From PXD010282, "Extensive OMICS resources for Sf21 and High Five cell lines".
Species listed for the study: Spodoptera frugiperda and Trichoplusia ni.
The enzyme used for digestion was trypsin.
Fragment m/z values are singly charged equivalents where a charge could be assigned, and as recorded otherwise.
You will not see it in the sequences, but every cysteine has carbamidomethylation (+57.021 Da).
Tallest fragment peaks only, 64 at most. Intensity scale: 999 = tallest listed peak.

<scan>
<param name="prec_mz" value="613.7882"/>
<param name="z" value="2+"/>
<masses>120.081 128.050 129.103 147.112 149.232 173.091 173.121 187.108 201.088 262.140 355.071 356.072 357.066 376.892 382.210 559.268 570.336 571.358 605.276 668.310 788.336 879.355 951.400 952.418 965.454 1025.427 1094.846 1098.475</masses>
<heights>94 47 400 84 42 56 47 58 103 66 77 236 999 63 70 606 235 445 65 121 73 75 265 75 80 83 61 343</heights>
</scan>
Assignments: 120.081 (imm. F); 129.103 (y1-H2O); 147.112 (y1); 262.140 (y2); 559.268 (y5); 605.276 (prec-NH3++); 668.310 (b5); 788.336 (y7); 951.400 (y8); 965.454 (b8); 1098.475 (y9)
Interpretation: KFYNDPEADK
Probability correct: 0.99
Modified residues: none
Formula: C55H79N13O19
Calculated mass: 1225.5615 Da
Bond coverage: 6 of 9
Source protein: Calreticulin (LOC113502294, A0A7E5WGW4)
Protein positions: 55-64
Precursor neutral mass: 1225.562 Da
Termini: one end was not made by the enzyme
Order not fixed by the main ion series: N4-D5, P6-A8